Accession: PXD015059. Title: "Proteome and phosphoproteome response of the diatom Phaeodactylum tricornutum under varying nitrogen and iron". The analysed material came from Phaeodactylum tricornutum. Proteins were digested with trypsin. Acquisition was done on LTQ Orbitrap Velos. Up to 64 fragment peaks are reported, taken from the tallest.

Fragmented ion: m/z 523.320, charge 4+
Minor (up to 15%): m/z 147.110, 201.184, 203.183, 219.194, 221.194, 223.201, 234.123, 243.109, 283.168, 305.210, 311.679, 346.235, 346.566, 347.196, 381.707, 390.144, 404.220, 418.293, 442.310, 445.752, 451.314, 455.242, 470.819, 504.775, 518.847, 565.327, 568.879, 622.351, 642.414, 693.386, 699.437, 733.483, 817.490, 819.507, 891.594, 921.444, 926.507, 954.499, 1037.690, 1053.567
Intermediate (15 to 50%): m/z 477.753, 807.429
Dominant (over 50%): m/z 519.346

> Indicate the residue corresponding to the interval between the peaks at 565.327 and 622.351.
It works out to 57.024, which fits glycine (G) (residue mass 57.021).

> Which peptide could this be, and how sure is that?
[iTRAQ8plex]-IM[Oxidation]GANFVPGK[iTRAQ8plex]K[iTRAQ8plex], high, 99%

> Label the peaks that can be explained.
m/z 451.314: y1
m/z 442.310: y2 2+
m/z 470.819: y3 2+
m/z 1037.690: y4
m/z 519.346: y4 2+
m/z 346.566: y4 3+
m/z 568.879: y5 2+
m/z 642.414: y6 2+
m/z 699.437: y7 2+
m/z 418.293: b1
m/z 565.327: b2
m/z 622.351: b3
m/z 693.386: b4
m/z 807.429: b5
m/z 954.499: b6
m/z 1053.567: b7
m/z 926.507: a6
m/z 243.109: int. GAN
m/z 390.144: int. M[Oxidation]GAN
m/z 305.210: intact tag

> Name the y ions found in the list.
y1, y2, y3, y4, y5, y6 and y7.

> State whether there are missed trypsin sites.
1; cleavage was missed after K10.

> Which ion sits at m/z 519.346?
Ion: y4 2+. m/z: 519.346. Corresponds to the last 4 residues (PGKK), charge 2+.